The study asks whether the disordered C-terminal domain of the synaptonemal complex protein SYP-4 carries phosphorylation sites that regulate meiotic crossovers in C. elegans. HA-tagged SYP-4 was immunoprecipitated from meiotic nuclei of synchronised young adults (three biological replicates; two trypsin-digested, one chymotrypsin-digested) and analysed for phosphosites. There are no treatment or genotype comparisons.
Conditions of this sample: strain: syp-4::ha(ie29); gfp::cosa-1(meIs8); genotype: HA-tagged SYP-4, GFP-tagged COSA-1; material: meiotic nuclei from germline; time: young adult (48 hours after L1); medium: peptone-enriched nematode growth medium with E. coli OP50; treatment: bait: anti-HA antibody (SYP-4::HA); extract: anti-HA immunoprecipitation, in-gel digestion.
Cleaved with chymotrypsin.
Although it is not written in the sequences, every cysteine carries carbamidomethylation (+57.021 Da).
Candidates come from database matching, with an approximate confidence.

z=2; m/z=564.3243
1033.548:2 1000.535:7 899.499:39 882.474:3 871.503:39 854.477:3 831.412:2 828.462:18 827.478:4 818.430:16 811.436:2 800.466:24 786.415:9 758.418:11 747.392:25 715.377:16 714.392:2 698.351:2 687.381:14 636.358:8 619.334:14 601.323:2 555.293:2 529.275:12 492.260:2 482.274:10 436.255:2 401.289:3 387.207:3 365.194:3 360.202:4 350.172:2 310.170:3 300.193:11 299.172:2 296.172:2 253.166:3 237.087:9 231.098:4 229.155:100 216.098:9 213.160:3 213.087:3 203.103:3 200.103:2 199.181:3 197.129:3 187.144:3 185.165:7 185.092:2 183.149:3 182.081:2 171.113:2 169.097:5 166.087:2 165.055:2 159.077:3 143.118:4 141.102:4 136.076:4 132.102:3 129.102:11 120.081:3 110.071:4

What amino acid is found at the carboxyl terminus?
The residue is leucine or isoleucine (L/I).

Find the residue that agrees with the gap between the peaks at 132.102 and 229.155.
The spacing of 97.053 matches proline (P), whose residue mass is 97.053.

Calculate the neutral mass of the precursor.
(m/z − 1.00728) × 2 = 1126.634 Da.

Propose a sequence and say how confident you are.
RKEDSVIAPI
Posterior probability: 99%
Lower-ranked matches: none

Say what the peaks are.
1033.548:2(none) 1000.535:7(none) 899.499:39(b8) 882.474:3(b8-NH3) 871.503:39(a8) 854.477:3(none) 831.412:2(none) 828.462:18(b7) 827.478:4(none) 818.430:16(none) 811.436:2(b7-NH3) 800.466:24(a7) 786.415:9(none) 758.418:11(none) 747.392:25(none) 715.377:16(b6) 714.392:2(none) 698.351:2(b6-NH3) 687.381:14(a6) 636.358:8(none) 619.334:14(none) 601.323:2(none) 555.293:2(none) 529.275:12(b4) 492.260:2(none) 482.274:10(none) 436.255:2(none) 401.289:3(none) 387.207:3(none) 365.194:3(none) 360.202:4(none) 350.172:2(none) 310.170:3(none) 300.193:11(y3) 299.172:2(none) 296.172:2(none) 253.166:3(none) 237.087:9(none) 231.098:4(none) 229.155:100(y2) 216.098:9(none) 213.160:3(none) 213.087:3(none) 203.103:3(none) 200.103:2(none) 199.181:3(none) 197.129:3(none) 187.144:3(none) 185.165:7(none) 185.092:2(none) 183.149:3(none) 182.081:2(none) 171.113:2(none) 169.097:5(none) 166.087:2(none) 165.055:2(none) 159.077:3(none) 143.118:4(none) 141.102:4(none) 136.076:4(none) 132.102:3(y1) 129.102:11(none) 120.081:3(none) 110.071:4(none)

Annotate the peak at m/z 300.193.
The peak at m/z 300.193 belongs to y3, i.e. the last 3 residues (API), charge 1+.

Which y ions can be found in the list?
y1, y2 and y3.

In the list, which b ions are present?
b4, b6, b7 and b8.

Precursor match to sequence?
-0.5 ppm, based on a calculated m/z of 564.3246.